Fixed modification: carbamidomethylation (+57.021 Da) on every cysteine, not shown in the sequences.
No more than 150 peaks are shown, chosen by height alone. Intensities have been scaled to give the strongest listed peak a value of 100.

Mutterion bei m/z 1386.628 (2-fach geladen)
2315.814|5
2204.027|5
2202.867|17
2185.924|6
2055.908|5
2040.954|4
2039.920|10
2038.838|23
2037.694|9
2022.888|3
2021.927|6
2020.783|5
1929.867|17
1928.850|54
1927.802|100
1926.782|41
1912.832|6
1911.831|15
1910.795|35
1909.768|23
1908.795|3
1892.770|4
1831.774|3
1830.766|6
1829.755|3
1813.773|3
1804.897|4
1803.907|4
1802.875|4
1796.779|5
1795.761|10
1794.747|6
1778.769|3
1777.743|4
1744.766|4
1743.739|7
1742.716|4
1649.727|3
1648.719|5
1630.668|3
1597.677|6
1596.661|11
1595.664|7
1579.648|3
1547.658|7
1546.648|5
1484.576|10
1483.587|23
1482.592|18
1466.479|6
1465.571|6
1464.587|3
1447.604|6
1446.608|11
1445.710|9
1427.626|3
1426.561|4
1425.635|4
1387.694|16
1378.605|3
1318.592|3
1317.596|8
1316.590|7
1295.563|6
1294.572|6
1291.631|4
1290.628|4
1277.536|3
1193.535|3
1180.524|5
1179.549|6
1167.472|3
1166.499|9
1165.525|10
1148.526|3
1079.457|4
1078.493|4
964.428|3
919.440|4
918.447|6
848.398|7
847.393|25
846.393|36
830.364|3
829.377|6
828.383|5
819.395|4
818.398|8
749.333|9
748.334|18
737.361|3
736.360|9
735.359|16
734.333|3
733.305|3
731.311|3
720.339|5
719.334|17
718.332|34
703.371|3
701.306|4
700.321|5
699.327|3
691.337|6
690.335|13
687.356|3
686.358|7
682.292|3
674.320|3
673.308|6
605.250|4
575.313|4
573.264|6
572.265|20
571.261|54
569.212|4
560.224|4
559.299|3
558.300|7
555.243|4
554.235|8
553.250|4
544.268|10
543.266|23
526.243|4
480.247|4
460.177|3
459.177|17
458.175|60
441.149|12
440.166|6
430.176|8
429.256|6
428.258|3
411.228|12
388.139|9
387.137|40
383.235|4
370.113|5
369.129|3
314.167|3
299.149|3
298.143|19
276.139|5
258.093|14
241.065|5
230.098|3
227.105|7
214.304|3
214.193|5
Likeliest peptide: CPEALFQPSFLGMESCGIHETTFN
Assignment confidence: 0.99
PTMs: only the fixed ones
Elemental formula: C121H178N30O39S3
Theoretical neutral mass: 2771.2030 Da
Bonds covered: 10 of 23
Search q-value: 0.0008
Measured neutral mass: 2771.241 Da
Termini: one end was not made by the enzyme
Residues whose order the peaks leave open: C1-P2, P8-L11, G12-C16, H19-N24
Annotated peaks: 230.098 -> a2; 258.093 -> b2; 298.143 -> internal PEA; 299.149 -> internal PEA iso1; 369.129 -> b3-H2O; 387.137 -> b3; 388.139 -> b3 iso1; 411.228 -> internal PEAL; 440.166 -> b4-H2O; 458.175 -> b4; 459.177 -> b4 iso1; 460.177 -> b4 iso2; 543.266 -> a5; 544.268 -> a5 iso1; 553.250 -> b5-H2O; 558.300 -> internal PEALF; 559.299 -> internal PEALF iso1; 571.261 -> b5; 572.265 -> b5 iso1; 573.264 -> b5 iso2; 686.358 -> internal PEALFQ; 687.356 -> internal PEALFQ iso1; 690.335 -> a6; 691.337 -> a6 iso1; 700.321 -> b6-H2O; 718.332 -> b6; 719.334 -> b6 iso1; 720.339 -> b6 iso2; 731.311 -> y6-NH3; 733.305 -> y13-NH3++; 748.334 -> y6; 749.333 -> y6 iso1; 818.398 -> a7; 819.395 -> a7 iso1; 828.383 -> b7-H2O; 846.393 -> b7; 847.393 -> b7 iso1; 848.398 -> b7 iso2; 918.447 -> y8; 1277.536 -> y11-NH3; 1290.628 -> b11; 1291.631 -> b11 iso1; 1465.571 -> y13-NH3; 1911.831 -> b17; 1912.832 -> b17 iso1

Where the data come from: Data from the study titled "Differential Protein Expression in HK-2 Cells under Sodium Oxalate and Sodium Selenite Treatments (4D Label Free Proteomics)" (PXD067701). Sample organism: Homo sapiens. The sample: strain: HK-2; material: cells. Digested with trypsin. Mass spectrometer: Q Exactive. Fragmentation method: HCD.